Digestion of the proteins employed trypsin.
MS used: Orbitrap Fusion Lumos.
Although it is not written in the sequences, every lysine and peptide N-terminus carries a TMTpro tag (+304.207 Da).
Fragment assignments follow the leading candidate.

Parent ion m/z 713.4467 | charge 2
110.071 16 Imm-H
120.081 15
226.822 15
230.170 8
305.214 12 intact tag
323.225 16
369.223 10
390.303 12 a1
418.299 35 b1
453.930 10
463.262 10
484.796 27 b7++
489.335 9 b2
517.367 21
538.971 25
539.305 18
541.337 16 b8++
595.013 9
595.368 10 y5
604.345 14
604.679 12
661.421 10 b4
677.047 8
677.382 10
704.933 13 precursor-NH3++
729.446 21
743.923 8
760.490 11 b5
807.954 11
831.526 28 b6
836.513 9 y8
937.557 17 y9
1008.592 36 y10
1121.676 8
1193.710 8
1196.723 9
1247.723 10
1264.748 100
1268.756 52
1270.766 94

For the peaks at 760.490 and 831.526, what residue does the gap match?
Delta = 71.036; match: alanine (A) (residue mass 71.037).

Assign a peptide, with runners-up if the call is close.
LATAVAHLIGR (confident, 99%)

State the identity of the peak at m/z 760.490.
m/z 760.490 represents b5, namely the first 5 residues (LATAV), charge 1+.

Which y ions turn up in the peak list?
y5, y8, y9 and y10.

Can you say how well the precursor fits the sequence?
Calc. m/z 713.4467, error 0.0 ppm.

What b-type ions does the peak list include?
b1, b2, b4, b5, b6, b7 and b8.